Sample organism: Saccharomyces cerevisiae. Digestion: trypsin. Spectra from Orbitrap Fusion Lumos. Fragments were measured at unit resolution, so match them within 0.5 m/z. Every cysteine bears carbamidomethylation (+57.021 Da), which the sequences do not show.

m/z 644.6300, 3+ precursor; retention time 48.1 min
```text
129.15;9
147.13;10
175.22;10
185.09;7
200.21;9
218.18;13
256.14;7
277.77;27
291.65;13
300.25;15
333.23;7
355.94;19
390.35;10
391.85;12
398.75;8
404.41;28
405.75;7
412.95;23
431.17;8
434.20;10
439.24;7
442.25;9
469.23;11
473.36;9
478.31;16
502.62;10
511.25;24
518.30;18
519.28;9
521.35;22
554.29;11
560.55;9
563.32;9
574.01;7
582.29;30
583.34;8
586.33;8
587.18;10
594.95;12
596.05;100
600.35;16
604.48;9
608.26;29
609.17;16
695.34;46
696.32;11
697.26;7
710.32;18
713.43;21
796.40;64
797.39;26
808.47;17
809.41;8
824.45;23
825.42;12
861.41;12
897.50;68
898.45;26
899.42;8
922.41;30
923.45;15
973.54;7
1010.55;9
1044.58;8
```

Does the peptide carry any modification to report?
Modified: yes (phosphorylation on S5).

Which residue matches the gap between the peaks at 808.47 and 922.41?
That is a gap of 113.94, so it matches asparagine (N) (residue mass 114.04).

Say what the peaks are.
175.22	y1
333.23	y3
434.20	y4
521.35	y5
608.26	y6
695.34	y7
796.40	y8
398.75	y8++
897.50	y9
1010.55	y10
442.25	b4
808.47	b7
922.41	b8
518.30	b9++
511.25	b5-H3PO4
256.14	b5-H3PO4++
582.29	b6-H3PO4
291.65	b6-H3PO4++
710.32	b7-H3PO4
355.94	b7-H3PO4++
824.45	b8-H3PO4
412.95	b8-H3PO4++
469.23	b9-H3PO4++
129.15	a1
300.25	a3
583.34	b6-H3PO4 iso1
696.32	y7 iso1
797.39	y8 iso1
809.41	b7 iso1
825.42	b8-H3PO4 iso1
898.45	y9 iso1
923.45	b8 iso1

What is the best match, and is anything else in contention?
RGNNS[+79.9663]AQNLTTSSSTASR
Posterior probability: 99%

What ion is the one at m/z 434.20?
m/z 434.20 is y4: the last 4 residues (TASR), charge 1+.

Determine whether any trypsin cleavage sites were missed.
After R1; 1 in total.

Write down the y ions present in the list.
y1, y3, y4, y5, y6, y7, y8, y9 and y10.